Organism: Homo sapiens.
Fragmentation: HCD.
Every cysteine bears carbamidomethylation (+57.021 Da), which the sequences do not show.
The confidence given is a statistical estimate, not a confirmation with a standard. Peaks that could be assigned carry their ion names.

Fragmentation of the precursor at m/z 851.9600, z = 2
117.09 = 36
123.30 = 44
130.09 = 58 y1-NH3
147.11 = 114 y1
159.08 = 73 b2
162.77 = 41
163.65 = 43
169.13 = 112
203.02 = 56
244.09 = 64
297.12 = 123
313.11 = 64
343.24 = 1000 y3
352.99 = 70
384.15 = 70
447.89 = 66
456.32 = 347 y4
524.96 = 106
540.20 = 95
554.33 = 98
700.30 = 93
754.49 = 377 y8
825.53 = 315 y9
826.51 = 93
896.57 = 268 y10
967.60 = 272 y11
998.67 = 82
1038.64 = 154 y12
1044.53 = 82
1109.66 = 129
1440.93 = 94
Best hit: SASSSSSAAAAAGAAVLPVK - 99%
Modified residues: none; Chemical formula: C71H123N21O27; Calculated monoisotopic mass: 1701.8897 Da; Backbone bonds with an ion: 9 of 19; Neutral mass: 1701.905 Da